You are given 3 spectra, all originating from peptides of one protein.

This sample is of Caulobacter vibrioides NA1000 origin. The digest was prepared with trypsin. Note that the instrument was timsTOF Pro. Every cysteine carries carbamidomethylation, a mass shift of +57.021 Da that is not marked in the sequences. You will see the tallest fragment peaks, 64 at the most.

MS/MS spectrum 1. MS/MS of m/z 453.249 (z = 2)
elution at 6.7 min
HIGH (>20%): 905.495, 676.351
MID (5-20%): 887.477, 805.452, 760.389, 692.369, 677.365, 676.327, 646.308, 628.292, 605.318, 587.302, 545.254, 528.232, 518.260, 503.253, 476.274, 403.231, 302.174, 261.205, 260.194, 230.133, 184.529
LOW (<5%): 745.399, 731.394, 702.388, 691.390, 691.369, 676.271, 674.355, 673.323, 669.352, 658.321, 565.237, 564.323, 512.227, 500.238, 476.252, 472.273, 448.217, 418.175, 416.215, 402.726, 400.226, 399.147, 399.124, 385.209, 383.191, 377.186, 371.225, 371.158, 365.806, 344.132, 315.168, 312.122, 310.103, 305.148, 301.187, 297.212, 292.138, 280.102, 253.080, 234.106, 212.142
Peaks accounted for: 260.194: y2, 476.274: y4, 605.318: y5, 676.351: y6, 402.726: y7++, 301.187: b3, 646.308: b6, 371.225: y3-H2O, 587.302: y5-H2O, 212.142: b2-H2O, 500.238: b5-NH3, 628.292: b6-H2O, 905.495: parent, 416.215: internal KAES
What it could be:
* TKAESELK, probability 0.99

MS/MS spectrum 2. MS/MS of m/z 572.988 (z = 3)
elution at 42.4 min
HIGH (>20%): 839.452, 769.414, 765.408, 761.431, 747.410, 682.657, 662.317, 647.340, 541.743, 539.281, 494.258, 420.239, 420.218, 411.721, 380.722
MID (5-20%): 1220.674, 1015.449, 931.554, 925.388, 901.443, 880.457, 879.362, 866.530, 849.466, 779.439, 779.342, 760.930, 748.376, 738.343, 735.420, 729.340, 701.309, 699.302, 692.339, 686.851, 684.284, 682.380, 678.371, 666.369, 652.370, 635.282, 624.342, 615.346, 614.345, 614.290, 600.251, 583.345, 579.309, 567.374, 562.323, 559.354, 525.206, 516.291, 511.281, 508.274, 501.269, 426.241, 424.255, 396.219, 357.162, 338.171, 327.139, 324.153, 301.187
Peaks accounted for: 301.187: y3, 501.269: y5, 614.345: y6, 839.452: y8, 420.239: y8++, 760.930: y15++, 494.258: b5, 678.371: b7, 765.408: b8, 411.721: y8-NH3++, 511.281: y10-H2O++, 747.410: b8-H2O, 324.153: internal PPE, 508.274: internal PPEAL, 539.281: internal PQIAE, 579.309: internal PPEALA, 761.431: y15++ M+1
What it could be:
* VPPEALASIPQIAEPGK, probability 0.99

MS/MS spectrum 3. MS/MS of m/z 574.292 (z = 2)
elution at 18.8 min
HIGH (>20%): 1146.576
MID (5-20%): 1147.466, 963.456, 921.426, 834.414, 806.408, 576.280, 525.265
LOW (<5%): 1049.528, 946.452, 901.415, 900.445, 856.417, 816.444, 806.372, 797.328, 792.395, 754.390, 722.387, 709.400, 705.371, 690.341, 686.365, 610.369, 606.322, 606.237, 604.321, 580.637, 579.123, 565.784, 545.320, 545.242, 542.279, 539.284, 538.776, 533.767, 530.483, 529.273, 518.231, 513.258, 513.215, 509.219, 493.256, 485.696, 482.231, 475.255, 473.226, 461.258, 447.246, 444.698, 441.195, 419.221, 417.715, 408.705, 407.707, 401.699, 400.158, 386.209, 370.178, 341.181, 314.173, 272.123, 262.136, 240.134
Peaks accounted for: 262.136: y2, 475.255: y4, 705.371: y6, 834.414: y7, 417.715: y7++, 963.456: y8, 482.231: y8++, 538.776: y9++, 314.173: b3, 542.279: b5, 408.705: y7-H2O++, 473.226: y8-H2O++, 565.784: parent-NH3++
What it could be:
* ALEEVMRGDK, probability 0.99

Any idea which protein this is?
Lon protease (lon, B8GX12).

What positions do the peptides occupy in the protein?
ALEEVMRGDK (35-44), VPPEALASIPQIAEPGK (144-160), TKAESELK (265-272).

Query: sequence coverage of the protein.
Sequence coverage is 4% (35 of 799 residues).